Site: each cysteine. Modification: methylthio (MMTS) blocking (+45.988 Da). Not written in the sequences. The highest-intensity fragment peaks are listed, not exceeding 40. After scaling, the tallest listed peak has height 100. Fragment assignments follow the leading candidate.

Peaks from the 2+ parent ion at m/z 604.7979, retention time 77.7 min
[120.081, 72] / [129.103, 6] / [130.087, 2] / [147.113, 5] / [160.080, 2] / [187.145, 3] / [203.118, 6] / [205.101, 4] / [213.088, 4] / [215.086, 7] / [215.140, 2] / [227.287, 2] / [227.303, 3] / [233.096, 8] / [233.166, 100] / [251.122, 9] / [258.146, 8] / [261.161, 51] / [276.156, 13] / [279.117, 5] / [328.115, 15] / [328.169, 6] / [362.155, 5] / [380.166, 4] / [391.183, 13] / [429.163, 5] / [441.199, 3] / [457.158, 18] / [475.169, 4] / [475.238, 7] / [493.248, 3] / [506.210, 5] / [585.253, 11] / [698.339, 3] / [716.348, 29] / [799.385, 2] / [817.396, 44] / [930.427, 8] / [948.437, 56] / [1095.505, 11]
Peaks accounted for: y1 = 147.113, y2 = 276.156, y3 = 391.183, y4 = 506.210, y6 = 716.348, y7 = 817.396, y8 = 948.437, y9 = 1095.505, b2 = 261.161, b4 = 493.248, y1-H2O = 129.103, y1-NH3 = 130.087, y2-H2O = 258.146, y5-H2O = 585.253, y6-H2O = 698.339, y7-H2O = 799.385, y8-H2O = 930.427, b4-H2O = 475.238, a2 = 233.166, internal TL-CO = 187.145, internal MT-CO = 205.101, internal PD = 213.088, internal MT-H2O = 215.086, internal TL = 215.140, internal MT = 233.096, internal FM-CO = 251.122, internal FM = 279.117, internal PDD = 328.115, internal FMT-H2O = 362.155, internal FMT = 380.166, internal LPDD = 441.199, internal PDDE = 457.158, Imm-F = 120.081
Match: LFMTLPDDEK 0.99
Chemical formula: C54H85N11O18S; Theoretical neutral mass: 1207.5795 Da; Mass error: +1.5 ppm; Explained intensity: 95%; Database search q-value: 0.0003; From protein: Oil body-associated protein 1A (OBAP1A, Q9ZVY7); Residues: 100-109; Species: Arabidopsis thaliana; Measured neutral mass: 1207.581 Da; Order not shown by the fragments: L5-P6

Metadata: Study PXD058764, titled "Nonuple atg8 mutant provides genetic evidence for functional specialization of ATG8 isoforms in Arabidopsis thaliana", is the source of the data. This sample is of Arabidopsis thaliana origin. The sample: strain: Col-0; material: seedlings, 7-day-old; extract: streptavidin pull-down of biotinylated proteins, on-bead trypsin digest. Digestion of the proteins employed trypsin. Instrument = Orbitrap Exploris 480; fragmentation = HCD.